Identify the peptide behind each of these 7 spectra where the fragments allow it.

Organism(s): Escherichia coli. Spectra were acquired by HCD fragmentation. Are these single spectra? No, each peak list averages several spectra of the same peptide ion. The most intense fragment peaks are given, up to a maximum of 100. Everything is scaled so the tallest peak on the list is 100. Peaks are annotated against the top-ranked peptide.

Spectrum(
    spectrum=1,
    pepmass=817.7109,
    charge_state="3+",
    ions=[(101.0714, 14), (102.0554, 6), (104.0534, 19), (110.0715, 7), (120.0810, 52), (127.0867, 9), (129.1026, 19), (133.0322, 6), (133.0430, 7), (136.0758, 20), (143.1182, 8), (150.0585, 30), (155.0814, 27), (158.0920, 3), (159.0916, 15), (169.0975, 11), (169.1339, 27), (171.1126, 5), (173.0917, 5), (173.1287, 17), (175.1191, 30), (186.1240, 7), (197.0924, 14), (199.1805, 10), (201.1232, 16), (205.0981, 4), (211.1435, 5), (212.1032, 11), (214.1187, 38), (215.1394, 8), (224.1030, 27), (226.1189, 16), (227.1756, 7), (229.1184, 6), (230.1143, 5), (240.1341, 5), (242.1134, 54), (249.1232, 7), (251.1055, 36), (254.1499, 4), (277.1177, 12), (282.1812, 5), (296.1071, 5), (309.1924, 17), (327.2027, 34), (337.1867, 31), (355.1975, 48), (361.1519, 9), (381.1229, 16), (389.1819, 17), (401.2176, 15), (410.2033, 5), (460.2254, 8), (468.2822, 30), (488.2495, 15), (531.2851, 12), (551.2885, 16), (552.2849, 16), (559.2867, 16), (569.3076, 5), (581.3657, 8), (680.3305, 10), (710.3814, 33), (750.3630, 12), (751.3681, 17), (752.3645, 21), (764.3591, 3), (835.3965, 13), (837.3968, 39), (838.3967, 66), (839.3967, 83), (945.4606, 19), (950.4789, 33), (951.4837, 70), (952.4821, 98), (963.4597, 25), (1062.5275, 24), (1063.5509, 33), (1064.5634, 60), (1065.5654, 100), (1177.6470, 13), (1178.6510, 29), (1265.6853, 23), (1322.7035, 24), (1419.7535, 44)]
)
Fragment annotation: 120.0810 imm. F, 251.1055 y2, 150.0585 y1, 963.4597 b9, 1062.5275 b10, 136.0758 imm. Y, 945.4606 b9-18, 104.0534 imm. M, 559.2867 b5, 101.0714 imm. Q, 835.3965 b7, 531.2851 a5, 169.0975 b2, 361.1519 y3-18, 460.2254 b4, 133.0430 imm. C(cam), 102.0554 imm. E
Rank 1: APQYVFEAGVPVFGVC(cam)YGMQTM
Reliability: high, 90%
Mods: carbamidomethylation on C16; Explained intensity: 17%; Stretches of unproven order: A1-P2, Q3-Y4, F6-E7, A8-G9, P11-Q20

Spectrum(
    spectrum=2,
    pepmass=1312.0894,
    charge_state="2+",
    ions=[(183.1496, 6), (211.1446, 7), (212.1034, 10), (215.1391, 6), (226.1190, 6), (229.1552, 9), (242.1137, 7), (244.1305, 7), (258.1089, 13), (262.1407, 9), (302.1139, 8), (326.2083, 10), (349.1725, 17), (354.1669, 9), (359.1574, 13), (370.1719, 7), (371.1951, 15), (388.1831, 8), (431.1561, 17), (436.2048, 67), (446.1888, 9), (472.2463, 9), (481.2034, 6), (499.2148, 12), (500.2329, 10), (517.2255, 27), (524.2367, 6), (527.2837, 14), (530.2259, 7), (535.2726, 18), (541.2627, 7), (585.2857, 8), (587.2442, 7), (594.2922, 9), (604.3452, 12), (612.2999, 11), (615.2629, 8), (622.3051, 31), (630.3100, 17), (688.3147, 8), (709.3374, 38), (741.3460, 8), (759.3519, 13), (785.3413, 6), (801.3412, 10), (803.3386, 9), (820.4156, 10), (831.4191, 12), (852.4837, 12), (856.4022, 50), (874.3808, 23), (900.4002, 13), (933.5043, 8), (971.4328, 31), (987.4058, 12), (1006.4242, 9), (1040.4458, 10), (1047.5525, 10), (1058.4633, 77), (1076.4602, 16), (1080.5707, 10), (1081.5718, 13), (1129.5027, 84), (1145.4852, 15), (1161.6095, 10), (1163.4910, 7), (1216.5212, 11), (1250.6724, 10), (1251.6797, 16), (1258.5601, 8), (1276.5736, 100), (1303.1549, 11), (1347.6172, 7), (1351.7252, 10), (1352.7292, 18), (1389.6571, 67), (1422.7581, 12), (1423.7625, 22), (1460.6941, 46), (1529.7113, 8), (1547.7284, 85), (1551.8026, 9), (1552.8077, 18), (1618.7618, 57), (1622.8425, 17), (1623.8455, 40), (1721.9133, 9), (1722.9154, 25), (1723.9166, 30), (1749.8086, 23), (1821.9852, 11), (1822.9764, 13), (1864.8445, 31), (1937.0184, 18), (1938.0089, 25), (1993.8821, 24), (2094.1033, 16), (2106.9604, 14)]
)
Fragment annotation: 1276.5736 y12, 1547.7284 y15, 1129.5027 y11, 1058.4633 y10, 1389.6571 y13, 436.2048 y4, 1618.7618 y16, 856.4022 y8, 1460.6941 y14, 709.3374 y7, 1864.8445 y18, 622.3051 y6, 971.4328 y9, 517.2255 b5, 1993.8821 y19, 874.3808 b8, 1749.8086 y17, 535.2726 y5, 630.3100 b6, 349.1725 y3, 1076.4602 b10, 371.1951 internal-QEL, 1145.4852 b11-18, 2106.9604 y20, 359.1574 internal-TQE, 258.1089 internal-QE, 759.3519 b7, 987.4058 b9-18, 499.2148 b5-18, 612.2999 b6-18, 1216.5212 b12-18, 1040.4458 y10-18, 500.2329 internal-QELE, 262.1407 y2, 472.2463 internal-TQEL, 446.1888 internal-STQE, 388.1831 b4, 1529.7113 y15-18, 741.3460 b7-18, 1258.5601 y12-18, 244.1305 y2-18, 370.1719 b4-18, 1347.6172 b13, 242.1137 b3-18, 1163.4910 b11
Rank 1: ASTQELEDMASALFASDFSSVSSDK
Reliability: very high, 99%
Mods: none; Explained intensity: 65%; Stretches of unproven order: A1-Q4, D24-K25

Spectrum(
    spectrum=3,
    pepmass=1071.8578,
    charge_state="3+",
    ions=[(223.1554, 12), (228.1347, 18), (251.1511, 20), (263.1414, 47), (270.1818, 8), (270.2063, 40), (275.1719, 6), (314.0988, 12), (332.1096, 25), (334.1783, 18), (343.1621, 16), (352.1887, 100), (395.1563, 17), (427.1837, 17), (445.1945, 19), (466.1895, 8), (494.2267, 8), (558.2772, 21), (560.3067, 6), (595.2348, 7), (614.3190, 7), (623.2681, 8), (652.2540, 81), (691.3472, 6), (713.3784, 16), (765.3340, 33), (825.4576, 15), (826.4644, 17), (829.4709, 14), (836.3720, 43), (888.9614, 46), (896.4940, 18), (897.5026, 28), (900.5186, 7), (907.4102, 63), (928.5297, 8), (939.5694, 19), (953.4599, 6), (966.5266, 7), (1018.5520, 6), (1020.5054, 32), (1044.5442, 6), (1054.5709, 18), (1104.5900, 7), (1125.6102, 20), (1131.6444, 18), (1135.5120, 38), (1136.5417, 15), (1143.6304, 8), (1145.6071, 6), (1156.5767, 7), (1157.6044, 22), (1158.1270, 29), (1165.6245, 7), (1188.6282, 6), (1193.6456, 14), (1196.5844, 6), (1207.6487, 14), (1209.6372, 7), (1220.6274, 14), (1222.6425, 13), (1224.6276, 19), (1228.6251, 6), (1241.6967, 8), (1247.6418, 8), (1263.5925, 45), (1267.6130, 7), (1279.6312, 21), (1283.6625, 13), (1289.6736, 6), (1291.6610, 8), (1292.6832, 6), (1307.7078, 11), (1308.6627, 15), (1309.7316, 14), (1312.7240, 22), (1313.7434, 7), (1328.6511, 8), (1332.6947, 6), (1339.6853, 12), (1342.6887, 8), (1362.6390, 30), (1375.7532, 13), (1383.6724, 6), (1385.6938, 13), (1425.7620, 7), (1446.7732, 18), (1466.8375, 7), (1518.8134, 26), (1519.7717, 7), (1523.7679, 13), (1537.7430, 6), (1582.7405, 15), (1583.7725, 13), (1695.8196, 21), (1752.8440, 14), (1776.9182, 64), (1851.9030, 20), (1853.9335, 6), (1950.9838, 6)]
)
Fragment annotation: 652.2540 y5, 907.4102 y8, 1263.5925 y11, 836.3720 y7, 1135.5120 y10, 765.3340 y6, 1020.5054 y9, 1362.6390 y12, 332.1096 b3, 1695.8196 b15, 558.2772 b5, 1851.9030 b17, 1224.6276 b11, 445.1945 b4, 427.1837 b4-18, 343.1621 internal-VQD, 1582.7405 b14, 1752.8440 b16, 314.0988 b3-18, 1328.6511 y24^2, 270.1818 internal-IGV, 466.1895 y3, 595.2348 y4, 1950.9838 b18
Rank 1: DDTILVSIMHVN(deam)NEIGVVQDIAAIGEMC(cam)R
Reliability: moderate, 65%
Other possibilities: DDTILVSIMHVNN(deam)EIGVVQDIAAIGEMC(cam)R (very low, 35%)

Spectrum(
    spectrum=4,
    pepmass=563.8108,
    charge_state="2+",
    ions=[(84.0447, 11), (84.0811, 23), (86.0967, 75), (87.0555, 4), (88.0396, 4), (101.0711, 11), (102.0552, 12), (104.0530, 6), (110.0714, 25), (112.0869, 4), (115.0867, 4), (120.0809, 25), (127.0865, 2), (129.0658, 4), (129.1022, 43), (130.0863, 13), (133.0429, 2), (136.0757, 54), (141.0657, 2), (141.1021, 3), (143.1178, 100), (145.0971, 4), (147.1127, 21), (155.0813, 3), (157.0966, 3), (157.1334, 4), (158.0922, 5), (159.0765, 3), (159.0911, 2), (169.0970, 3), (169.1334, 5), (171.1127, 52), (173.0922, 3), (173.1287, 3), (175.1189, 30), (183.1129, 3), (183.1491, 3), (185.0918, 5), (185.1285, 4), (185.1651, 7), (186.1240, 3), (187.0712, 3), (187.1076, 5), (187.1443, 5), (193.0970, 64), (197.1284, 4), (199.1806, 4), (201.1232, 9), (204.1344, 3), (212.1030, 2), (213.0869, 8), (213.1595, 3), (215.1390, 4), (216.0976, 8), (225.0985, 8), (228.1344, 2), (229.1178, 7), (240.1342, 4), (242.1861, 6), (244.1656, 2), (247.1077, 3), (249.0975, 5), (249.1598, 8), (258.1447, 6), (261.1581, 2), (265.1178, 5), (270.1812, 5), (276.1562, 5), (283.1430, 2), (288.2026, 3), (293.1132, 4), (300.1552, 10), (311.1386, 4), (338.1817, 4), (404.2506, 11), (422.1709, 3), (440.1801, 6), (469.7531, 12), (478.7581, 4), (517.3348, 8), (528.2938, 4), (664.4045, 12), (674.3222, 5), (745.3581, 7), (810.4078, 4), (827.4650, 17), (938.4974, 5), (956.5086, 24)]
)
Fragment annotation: 143.1178 a2, 86.0967 imm. L/I, 136.0757 imm. Y, 171.1127 b2, 129.1022 y1-18, 120.0809 imm. F, 956.5086 y7, 84.0811 imm. K-17, 147.1127 y1, 827.4650 y6, 130.0863 y1-17, 664.4045 y5, 102.0552 imm. E, 469.7531 y7-18^2, 84.0447 imm. E-18, 404.2506 y3, 300.1552 b3, 201.1232 internal-VE-28, 517.3348 y4, 229.1178 internal-VE, 242.1861 internal-LK, 440.1801 internal-EYF, 258.1447 y2-18, 276.1562 y2, 265.1178 internal-EY-28, 938.4974 y7-18, 478.7581 y7^2, 311.1386 internal-YF, 293.1132 internal-EY, 528.2938 y8^2, 422.1709 internal-EYF-18, 283.1430 internal-YF-28, 261.1581 internal-FL
Rank 1: AVEYFLKEK
Reliability: very high, 99%
Mods: none; Explained intensity: 64%; Stretches of unproven order: none

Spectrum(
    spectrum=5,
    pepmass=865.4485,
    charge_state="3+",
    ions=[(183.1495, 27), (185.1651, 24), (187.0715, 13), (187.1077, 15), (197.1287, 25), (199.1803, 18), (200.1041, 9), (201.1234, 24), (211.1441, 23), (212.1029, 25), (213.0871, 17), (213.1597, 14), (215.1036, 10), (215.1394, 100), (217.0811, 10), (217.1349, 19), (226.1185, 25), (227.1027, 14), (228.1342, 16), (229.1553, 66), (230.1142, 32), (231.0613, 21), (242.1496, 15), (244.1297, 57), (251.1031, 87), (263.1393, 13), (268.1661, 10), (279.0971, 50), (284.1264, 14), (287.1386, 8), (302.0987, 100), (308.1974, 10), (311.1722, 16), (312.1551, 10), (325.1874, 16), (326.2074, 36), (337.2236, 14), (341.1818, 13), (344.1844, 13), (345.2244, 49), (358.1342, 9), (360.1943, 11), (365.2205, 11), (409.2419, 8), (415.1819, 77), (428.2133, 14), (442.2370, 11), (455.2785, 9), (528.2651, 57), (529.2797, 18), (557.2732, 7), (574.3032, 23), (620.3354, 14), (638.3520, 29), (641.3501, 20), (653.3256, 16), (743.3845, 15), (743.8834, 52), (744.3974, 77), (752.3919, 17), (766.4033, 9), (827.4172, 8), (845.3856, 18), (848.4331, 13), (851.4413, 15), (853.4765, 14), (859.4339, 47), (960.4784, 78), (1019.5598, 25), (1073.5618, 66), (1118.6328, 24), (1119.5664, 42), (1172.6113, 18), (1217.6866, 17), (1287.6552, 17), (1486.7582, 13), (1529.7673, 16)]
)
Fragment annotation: 302.0987 b3, 960.4784 y9, 415.1819 b4, 744.3974 y7, 1073.5618 y10, 528.2651 b5, 345.2244 y3, 859.4339 y8, 574.3032 y5, 231.0613 b2, 641.3501 b6, 1172.6113 y11, 1287.6552 y12, 1529.7673 y14, 653.3256 internal-PVNQDV, 311.1722 internal-PVN, 851.4413 b8-18, 442.2370 y4-18, 312.1551 internal-DPV, 358.1342 internal-NQD, 557.2732 y5-17
Rank 1: DDAIIILDPVNQDVITDGLNN(deam)GIR
Reliability: high, 90%
Other possibilities: DDAIIILDPVNQDVITDGLN(deam)NGIR (very low, 5%)
Mods: deamidation on N21; Explained intensity: 37%; Stretches of unproven order: L7-V10, N11-Q12, G18-L19, N20-N21, G22-R24

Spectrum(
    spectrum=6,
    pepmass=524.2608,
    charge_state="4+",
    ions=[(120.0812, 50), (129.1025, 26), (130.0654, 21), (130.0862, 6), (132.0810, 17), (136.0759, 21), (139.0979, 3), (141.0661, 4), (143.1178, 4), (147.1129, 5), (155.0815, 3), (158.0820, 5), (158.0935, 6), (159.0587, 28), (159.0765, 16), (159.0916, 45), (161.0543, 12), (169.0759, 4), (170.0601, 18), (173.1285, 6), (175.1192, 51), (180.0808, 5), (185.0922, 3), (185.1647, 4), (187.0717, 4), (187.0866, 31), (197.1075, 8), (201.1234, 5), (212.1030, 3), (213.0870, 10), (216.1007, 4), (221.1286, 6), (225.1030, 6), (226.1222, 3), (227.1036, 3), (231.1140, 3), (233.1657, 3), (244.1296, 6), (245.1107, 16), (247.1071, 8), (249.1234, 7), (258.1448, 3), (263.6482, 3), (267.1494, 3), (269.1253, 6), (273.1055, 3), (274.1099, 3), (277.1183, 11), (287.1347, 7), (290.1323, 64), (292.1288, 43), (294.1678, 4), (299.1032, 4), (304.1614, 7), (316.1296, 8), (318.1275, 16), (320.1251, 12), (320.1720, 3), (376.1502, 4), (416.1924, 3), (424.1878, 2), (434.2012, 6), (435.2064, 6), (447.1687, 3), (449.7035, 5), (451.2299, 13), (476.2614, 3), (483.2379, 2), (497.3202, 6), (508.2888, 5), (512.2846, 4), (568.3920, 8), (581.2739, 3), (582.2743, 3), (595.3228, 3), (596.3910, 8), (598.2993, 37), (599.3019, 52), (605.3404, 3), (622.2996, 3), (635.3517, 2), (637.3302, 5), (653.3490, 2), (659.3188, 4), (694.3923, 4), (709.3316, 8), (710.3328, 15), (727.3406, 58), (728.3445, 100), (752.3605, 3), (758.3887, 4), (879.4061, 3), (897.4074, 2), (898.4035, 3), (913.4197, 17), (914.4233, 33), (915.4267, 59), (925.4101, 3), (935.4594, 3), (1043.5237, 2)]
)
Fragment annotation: 120.0812 imm. F, 129.1025 y1-18, 136.0759 imm. Y, 159.0765 a2, 130.0862 y1-17, 147.1129 y1, 659.3188 y5, 512.2846 y4, 187.0717 b2, 758.3887 y6, 694.3923 y6-64, 258.1448 y2-18, 595.3228 y5-64, 1043.5237 y9
Rank 1: DATFKPDYLDGLVM(ox)HVEK
Reliability: high, 90%
Mods: oxidation on M14; Explained intensity: 13%; Stretches of unproven order: D1-A2, T3-L9, D10-L12, H15-E17

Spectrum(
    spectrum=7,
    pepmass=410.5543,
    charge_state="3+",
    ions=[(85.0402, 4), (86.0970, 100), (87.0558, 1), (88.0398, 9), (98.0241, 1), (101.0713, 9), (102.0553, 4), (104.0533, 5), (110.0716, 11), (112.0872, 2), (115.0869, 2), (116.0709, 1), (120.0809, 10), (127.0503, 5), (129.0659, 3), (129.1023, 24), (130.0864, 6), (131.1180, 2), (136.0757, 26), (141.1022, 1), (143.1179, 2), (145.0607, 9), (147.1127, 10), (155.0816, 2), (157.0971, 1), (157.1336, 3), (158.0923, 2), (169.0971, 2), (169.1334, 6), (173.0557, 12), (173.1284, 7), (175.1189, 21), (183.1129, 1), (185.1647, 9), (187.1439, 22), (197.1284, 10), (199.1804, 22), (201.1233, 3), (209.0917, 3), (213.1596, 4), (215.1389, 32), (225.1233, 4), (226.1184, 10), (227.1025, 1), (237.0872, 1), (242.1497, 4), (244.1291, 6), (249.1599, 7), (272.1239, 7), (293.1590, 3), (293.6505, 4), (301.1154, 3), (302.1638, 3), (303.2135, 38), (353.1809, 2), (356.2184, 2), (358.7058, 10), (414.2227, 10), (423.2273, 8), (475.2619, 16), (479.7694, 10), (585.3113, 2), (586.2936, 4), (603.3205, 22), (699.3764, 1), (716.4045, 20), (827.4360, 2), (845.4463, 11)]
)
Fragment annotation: 86.0970 imm. L/I, 303.2135 y2, 129.1023 internal-GV-28, 603.3205 y5, 175.1189 y1, 716.4045 y6, 475.2619 y4, 173.0557 b2, 845.4463 y7, 479.7694 y8^2, 358.7058 y6^2, 414.2227 y7-18^2, 88.0398 a1, 185.1647 internal-VI-28, 145.0607 a2, 101.0713 imm. Q, 423.2273 y7^2, 272.1239 b3, 244.1291 a3, 293.6505 y5-17^2, 586.2936 y5-17, 102.0553 imm. E, 242.1497 internal-IQ, 213.1596 internal-VI, 301.1154 internal-QGD, 302.1638 y5^2, 293.1590 y5-18^2, 158.0923 y1-17, 112.0872 imm. R-17, 356.2184 internal-IEI, 585.3113 y5-18, 827.4360 y7-18, 157.0971 internal-GV, 699.3764 y6-17
Rank 1: DGVIEIQGDKR
Reliability: very high, 99%
Mods: none; Explained intensity: 63%; Stretches of unproven order: D1-G2, G8-D9